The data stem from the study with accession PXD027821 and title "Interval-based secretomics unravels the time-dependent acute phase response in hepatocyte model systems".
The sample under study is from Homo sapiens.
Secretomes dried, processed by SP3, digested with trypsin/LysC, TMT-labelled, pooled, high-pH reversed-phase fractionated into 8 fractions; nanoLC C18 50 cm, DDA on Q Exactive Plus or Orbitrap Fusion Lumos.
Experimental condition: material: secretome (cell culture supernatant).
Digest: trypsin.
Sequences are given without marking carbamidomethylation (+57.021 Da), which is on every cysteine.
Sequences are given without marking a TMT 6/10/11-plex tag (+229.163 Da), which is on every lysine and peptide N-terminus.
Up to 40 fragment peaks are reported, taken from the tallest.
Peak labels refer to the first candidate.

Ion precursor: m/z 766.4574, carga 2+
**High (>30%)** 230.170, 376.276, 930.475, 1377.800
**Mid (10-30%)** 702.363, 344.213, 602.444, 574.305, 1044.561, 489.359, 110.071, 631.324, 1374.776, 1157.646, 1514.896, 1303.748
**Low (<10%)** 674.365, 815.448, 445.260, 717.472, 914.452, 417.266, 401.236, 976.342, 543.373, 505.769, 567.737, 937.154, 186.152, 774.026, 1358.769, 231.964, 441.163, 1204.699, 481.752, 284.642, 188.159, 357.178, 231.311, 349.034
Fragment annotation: 376.28 y(1) +K; 489.36 y(2) +L; 602.44 y(3) +L; 717.47 y(4) +D; 344.21 b(1) +N; 445.26 b(2) +T; 574.31 b(3) +E; 631.32 b(4) +G; 702.36 b(5) +A; 815.45 b(6) +L; 930.48 b(7) +D; 417.27 a(2); 674.37 a(5); 357.18 int(GALD); 230.17 tag ion
Best candidate: NTEGALDLLK
Probability: 99%
PTMs: only the fixed ones
Formula: C62[13C]8H120N14[15N]2O21
Explained intensity: 63%
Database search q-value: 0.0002
Source protein: Transcription elongation factor A protein 3 (TCEA3, O75764)
Taxon: Homo sapiens
Residues whose order the peaks leave open: none